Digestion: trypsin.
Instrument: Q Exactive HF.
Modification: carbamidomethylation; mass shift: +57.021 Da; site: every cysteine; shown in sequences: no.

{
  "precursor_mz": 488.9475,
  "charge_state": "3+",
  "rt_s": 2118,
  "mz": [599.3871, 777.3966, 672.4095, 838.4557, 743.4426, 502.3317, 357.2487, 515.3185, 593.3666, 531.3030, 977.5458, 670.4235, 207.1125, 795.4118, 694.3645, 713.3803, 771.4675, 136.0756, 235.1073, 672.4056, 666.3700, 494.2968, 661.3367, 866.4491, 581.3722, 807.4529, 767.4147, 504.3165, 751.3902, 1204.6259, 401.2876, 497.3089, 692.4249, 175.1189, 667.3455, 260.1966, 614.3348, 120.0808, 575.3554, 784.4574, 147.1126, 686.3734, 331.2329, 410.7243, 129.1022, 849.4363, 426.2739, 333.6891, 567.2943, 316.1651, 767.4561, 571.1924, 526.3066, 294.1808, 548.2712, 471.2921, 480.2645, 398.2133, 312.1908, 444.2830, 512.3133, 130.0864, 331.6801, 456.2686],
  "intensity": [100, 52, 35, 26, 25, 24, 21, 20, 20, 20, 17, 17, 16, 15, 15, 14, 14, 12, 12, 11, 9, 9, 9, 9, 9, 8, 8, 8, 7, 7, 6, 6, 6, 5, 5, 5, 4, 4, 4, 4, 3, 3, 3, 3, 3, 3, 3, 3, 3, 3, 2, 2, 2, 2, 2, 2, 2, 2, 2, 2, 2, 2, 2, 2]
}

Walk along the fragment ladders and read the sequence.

With a charge of 3+, the precursor at m/z 488.9475 amounts to 1463.821 Da as a neutral molecule.

Reading the y ions from the C-terminus, with water plus a proton (19.018) as the start:
y1 175.1189: +156.1011 = R
y3 401.2876: +226.1687 = perhaps L/I + L/I
y4 502.3317: +101.0441 = T
y5 599.3871: +97.0554 = P
y6 670.4235: +71.0364 = A
y7 771.4675: +101.0440 = T
From the end of the y ladder to the whole peptide (MH+): 693.36 = residues left unassigned

Start at 1.007 (a proton) and follow the b series from the N-terminus:
b? 531.3030: +530.2957 = residues left unassigned
b? 694.3645: +163.0615 = Y
b? 795.4118: +101.0473 = T
b? 866.4491: +71.0373 = A

Combined: <530.2957>YTAPT<226.1687>R. These steps give only the mass of each gap.

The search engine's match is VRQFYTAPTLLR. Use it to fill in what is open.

530.2957 = VRQF (calculated 530.297)
226.1687 = LL (calculated 226.168)
The whole peptide comes to 1463.825 Da, against 1463.821 measured.

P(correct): 0.99
Fragment matches:
| m/z | ion |
|---|---|
| 120.0808 | b2-NH3++ |
| 136.0756 | immonium Y |
| 175.1189 | y1 |
| 294.1808 | int(PTL-H2O) |
| 312.1908 | int(PTL) |
| 398.2133 | b6++ |
| 401.2876 | y3 |
| 502.3317 | y4 |
| 531.3030 | b4 |
| 581.3722 | y5-H2O |
| 599.3871 | y5 |
| 666.3700 | a5 |
| 670.4235 | y6 |
| 694.3645 | b5 |
| 767.4147 | a6 |
| 771.4675 | y7 |
| 777.3966 | b6-H2O |
| 795.4118 | b6 |
| 838.4557 | a7 |
| 866.4491 | b7 |